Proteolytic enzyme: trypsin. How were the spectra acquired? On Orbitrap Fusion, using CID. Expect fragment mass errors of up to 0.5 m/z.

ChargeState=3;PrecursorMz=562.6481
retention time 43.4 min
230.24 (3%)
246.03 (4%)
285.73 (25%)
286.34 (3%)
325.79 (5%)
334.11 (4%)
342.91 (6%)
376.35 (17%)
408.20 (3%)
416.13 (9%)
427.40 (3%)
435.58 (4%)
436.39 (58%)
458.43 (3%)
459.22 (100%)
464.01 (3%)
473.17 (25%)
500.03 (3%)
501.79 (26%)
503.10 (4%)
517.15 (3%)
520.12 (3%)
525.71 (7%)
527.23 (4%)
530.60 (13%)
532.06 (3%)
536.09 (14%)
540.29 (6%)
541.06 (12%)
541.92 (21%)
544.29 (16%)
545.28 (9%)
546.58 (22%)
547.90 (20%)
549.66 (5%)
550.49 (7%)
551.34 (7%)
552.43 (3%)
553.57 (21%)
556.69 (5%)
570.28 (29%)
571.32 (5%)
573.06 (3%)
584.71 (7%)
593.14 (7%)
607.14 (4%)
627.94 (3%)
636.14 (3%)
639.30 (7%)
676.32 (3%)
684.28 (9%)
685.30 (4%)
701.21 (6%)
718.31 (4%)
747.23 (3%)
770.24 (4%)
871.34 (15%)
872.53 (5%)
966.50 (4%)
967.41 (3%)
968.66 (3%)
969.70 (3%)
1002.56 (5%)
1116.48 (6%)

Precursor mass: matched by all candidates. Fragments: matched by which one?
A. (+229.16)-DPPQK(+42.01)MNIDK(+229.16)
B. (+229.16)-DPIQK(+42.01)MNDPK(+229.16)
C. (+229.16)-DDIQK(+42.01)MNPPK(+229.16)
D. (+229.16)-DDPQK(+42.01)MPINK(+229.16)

Option C. Matched ions (b and y): 5 for A, 6 for B, 15 for C and 6 for D.

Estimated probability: 0.99
Explained peaks: 436.39 -> b5 2+, 570.28 -> y3, 501.79 -> b6 2+, 285.73 -> y3 2+, 473.17 -> y2, 376.35 -> y1, 871.34 -> b5, 684.28 -> y4, 701.21 -> b4, 1116.48 -> b7, 571.32 -> y3 isotope, 872.53 -> b5 isotope, 685.30 -> y4 isotope, 408.20 -> y5 2+